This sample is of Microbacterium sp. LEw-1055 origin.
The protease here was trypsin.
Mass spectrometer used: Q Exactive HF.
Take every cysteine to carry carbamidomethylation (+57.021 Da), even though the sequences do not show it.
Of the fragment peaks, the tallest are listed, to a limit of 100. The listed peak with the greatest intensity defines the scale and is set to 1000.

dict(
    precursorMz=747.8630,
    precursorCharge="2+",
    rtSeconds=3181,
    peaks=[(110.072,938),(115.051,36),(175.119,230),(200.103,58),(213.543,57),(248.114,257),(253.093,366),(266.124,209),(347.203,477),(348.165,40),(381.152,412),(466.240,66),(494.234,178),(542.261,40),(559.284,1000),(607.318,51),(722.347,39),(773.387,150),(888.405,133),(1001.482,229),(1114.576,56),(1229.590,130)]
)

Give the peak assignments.
y1 +R (175.119) | y3 +AT (347.203) | y5 +PD (559.284) | y7 +VD (773.387) | y8 +D (888.405) | y9 +L (1001.482) | y10 +L (1114.576) | y11 +D (1229.590) | b3 +GAH (266.124) | b4 +D (381.152) | b5 +L (494.234) | b6 +L (607.318) | b7 +D (722.347) | y5-NH3 (542.261) | b3-H2O (248.114) | a5 (466.240) | HD internal (253.093) | imm(H) (110.072)

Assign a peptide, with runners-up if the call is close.
- GAHDLLDVDPDATR	very high, 99%

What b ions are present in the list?
b3, b4, b5, b6 and b7.

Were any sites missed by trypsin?
No missed cleavages.